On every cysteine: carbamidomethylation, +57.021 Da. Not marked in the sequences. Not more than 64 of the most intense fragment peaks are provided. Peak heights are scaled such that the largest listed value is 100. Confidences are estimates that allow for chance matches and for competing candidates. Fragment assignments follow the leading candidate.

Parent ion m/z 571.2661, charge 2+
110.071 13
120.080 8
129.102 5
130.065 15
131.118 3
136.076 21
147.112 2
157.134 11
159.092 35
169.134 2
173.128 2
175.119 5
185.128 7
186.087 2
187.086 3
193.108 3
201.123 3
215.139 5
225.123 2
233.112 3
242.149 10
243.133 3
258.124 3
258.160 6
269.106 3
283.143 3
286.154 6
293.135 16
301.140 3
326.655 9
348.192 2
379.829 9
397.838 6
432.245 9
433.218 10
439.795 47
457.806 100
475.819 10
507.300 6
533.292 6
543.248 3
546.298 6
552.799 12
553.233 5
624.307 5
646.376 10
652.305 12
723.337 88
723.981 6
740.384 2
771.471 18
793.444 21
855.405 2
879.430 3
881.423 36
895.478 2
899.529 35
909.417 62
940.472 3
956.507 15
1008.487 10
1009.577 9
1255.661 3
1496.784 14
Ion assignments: 233.112 y2 +VD, 269.106 b2 +HM, 553.233 b4 +FH, 652.305 b5 +V, 326.655 b5 2+, 723.337 b6 +A, 909.417 b7 +W, 1008.487 b8 +V, 624.307 a5, 881.423 a7, 110.071 immonium H, 120.080 immonium F, 159.092 immonium W
Rank 1: HMFHVAWVD
P(correct): 0.98
Chemical formula: C54H72N14O12S; Calculated mass: 1140.5175 Da; Error: +0.1 ppm; Bonds covered: 6 of 8; Neutral mass: 1140.518 Da; Residues the ladder does not order: H1-M2, F3-H4

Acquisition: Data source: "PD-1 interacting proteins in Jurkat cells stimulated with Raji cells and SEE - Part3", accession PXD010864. In terms of species, the sample is from Homo sapiens. The sample: strain: Jurkat T cells with Raji B cells; material: cell lysate; extract: Strep-Tactin affinity purification of PD-1 complexes. enzyme=trypsin. MS used: Orbitrap Fusion Lumos. Where isotope peaks gave a fragment's charge, it was converted to its singly charged m/z.